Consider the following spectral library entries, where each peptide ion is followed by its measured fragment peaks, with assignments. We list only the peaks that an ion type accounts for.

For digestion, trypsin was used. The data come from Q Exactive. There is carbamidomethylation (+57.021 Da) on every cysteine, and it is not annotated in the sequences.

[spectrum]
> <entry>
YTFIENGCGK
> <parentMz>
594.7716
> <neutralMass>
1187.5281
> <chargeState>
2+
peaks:
{84.045, 0.125} E-H2O immonium
{84.082, 0.199} K-NH3 immonium
{86.097, 0.925} L/I immonium
{102.056, 0.040} E immonium
{120.081, 1.000} F immonium
{129.102, 0.335} y1-H2O
{130.086, 0.117} y1-NH3
{133.043, 0.048} C(cam) immonium
{136.076, 0.968} Y immonium
{147.113, 0.167} y1
{204.135, 0.059} y2
{233.165, 0.275} int. FI-CO
{237.124, 0.447} a2
{247.108, 0.311} b2-H2O
{261.160, 0.053} int. FI
{265.118, 0.239} b2
{364.165, 0.051} y3
{394.176, 0.155} b3-H2O
{421.187, 0.155} y4
{518.205, 0.046} y5-NH3
{535.229, 0.296} y5
{646.260, 0.142} y6-H2O
{664.271, 0.342} y6
{777.354, 0.218} y7
{924.425, 0.281} y8
{1025.475, 0.055} y9
Probability: 99%

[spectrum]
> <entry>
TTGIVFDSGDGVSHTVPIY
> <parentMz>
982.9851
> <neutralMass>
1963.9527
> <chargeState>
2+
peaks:
{136.076, 0.033} Y immonium
{143.118, 0.142} int. GI-CO
{157.097, 0.073} int. GV
{171.113, 0.134} int. GI
{175.108, 0.113} a2
{183.150, 1.000} int. PI-CO
{185.092, 0.122} b2-H2O
{185.165, 0.031} int. IV-CO
{201.124, 0.038} int. TV
{203.103, 0.207} b2
{211.144, 0.836} int. PI
{213.160, 0.031} int. IV
{242.114, 0.560} b3-H2O
{260.124, 0.537} b3
{270.182, 0.037} int. GIV
{272.161, 0.123} int. TGI
{295.165, 0.117} y2
{345.213, 0.456} a4
{355.198, 0.126} b4-H2O
{362.172, 0.041} int. VFD
{373.208, 0.382} b4
{392.218, 0.524} y3
{425.215, 0.091} int. VSHT
{444.282, 0.089} a5
{454.266, 0.129} b5-H2O
{472.277, 0.113} b5
{491.286, 0.042} y4
{1231.599, 0.033} y12
{1346.621, 0.042} y13
{1456.665, 0.108} b15-H2O
{1474.680, 0.102} b15
{1493.695, 0.146} y14
{1555.736, 0.143} b16-H2O
{1573.749, 0.154} b16
{1592.759, 0.042} y15
{1593.759, 0.045} y15 M+1
Probability: 99%

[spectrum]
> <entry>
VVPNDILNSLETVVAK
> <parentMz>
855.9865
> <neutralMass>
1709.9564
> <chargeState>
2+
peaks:
{129.102, 0.273} y1-H2O
{147.113, 0.245} y1
{171.149, 0.382} a2
{199.144, 0.076} b2
{201.123, 0.187} y2-NH3
{218.150, 0.385} y2
{317.218, 0.202} y3
{327.130, 1.000} int. PND
{330.166, 0.046} int. SLE
{440.214, 0.375} int. PNDI
{517.335, 0.058} y5
{553.298, 0.070} int. PNDIL
{646.378, 0.046} y6
{667.341, 0.072} int. PNDILN
{759.461, 0.050} y7
{846.492, 0.209} y8
{960.538, 0.378} y9
{1073.621, 0.359} y10
{1415.773, 0.065} y13
Probability: 99%

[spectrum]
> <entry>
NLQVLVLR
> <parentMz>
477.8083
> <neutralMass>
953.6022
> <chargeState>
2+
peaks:
{72.082, 0.237} V immonium
{84.045, 0.088} Q-NH3 immonium
{86.097, 1.000} L/I immonium
{87.056, 0.030} a1
{101.071, 0.137} Q immonium
{158.092, 0.011} y1-NH3
{175.119, 0.135} y1
{185.165, 0.031} int. VL-CO
{200.139, 0.431} a2
{211.108, 0.012} b2-NH3
{213.160, 0.027} int. VL
{228.134, 0.099} b2
{242.150, 0.029} int. LQ
{271.177, 0.028} y2-NH3
{288.203, 0.058} y2
{339.166, 0.012} b3-NH3
{341.218, 0.023} int. LQV
{356.193, 0.043} b3
{387.271, 0.048} y3
{500.356, 0.163} y4
{599.424, 0.187} y5
{710.456, 0.052} y6-NH3
{727.483, 0.206} y6
Probability: 99%